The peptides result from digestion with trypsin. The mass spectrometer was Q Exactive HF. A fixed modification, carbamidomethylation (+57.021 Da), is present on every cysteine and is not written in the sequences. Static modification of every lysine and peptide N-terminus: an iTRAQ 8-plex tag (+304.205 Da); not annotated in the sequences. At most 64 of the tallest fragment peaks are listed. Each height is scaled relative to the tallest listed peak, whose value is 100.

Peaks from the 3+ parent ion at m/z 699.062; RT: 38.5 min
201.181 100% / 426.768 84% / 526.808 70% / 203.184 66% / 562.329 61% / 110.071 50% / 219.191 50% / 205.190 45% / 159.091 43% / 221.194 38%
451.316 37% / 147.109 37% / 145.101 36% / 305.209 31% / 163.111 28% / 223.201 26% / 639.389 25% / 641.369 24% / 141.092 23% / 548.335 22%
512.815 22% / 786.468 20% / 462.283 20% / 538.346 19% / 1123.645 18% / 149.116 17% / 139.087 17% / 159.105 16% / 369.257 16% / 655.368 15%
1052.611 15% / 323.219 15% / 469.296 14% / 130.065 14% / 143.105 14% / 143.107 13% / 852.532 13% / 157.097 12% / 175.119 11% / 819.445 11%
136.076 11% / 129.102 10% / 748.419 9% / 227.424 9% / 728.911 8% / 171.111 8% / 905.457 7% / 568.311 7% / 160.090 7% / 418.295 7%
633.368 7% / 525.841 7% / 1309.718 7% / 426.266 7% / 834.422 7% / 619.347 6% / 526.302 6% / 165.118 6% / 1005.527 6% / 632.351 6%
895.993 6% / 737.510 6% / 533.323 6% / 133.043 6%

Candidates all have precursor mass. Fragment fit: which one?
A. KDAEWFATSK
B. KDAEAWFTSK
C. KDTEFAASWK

KDAEAWFTSK (B). A count of matched b and y ions gives 11 for A, 16 for B and 5 for C.

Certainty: fairly high
Explained peaks:
451.316	y1
538.346	y2
639.389	y3
786.468	y4
737.510	b1
369.257	b1^2+
852.532	b2
426.768	b2^2+
462.283	b3^2+
1052.611	b4
526.808	b4^2+
1123.645	b5
562.329	b5^2+
1309.718	b6
655.368	b6^2+
728.911	b7^2+
159.091	imm W
305.209	tag ion